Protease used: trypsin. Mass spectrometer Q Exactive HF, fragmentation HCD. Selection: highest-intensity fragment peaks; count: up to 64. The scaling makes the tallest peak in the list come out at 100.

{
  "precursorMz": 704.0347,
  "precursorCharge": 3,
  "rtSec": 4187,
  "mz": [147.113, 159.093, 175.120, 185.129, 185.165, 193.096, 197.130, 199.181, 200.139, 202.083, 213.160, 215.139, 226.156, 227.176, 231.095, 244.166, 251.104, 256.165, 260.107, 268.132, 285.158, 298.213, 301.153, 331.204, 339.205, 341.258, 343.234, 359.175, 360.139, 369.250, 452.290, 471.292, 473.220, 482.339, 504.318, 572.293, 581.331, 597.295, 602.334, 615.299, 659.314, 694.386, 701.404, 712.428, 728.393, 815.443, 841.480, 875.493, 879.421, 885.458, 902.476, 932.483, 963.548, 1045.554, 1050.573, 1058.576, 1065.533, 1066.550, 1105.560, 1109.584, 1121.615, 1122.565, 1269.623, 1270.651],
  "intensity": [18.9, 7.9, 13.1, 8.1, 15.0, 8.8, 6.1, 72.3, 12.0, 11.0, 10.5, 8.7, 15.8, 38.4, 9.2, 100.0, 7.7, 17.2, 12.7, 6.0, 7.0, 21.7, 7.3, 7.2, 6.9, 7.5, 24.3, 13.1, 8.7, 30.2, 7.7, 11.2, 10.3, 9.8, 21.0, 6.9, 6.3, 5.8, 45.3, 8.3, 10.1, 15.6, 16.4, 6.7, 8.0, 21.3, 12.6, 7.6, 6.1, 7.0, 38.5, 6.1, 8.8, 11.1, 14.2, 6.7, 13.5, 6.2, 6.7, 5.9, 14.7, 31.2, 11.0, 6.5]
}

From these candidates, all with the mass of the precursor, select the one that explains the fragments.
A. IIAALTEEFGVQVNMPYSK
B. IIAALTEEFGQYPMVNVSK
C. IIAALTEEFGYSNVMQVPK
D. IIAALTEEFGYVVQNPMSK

Answer: C
Looking at matched b and y ions, we get 11 for A, 11 for B, 17 for C and 12 for D.

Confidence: 99%
Marked peaks: 147.113 y1 | 185.129 int. IA | 197.130 int. VP | 199.181 a2 | 202.083 int. SN | 215.139 int. LT | 226.156 y2-H2O | 227.176 b2 | 244.166 y2 | 251.104 int. YS | 256.165 int. IAA | 260.107 int. MQ | 298.213 b3 | 301.153 int. SNV | 341.258 a4 | 343.234 y3 | 359.175 int. VMQ | 360.139 int. TEE | 369.250 b4 | 471.292 y4 | 473.220 int. NVMQ | 482.339 b5 | 602.334 y5 | 701.404 y6 | 712.428 b7 | 815.443 y7 | 885.458 y8-NH3 | 902.476 y8 | 1045.554 b10 | 1065.533 y9 | 1122.565 y10 | 1269.623 y11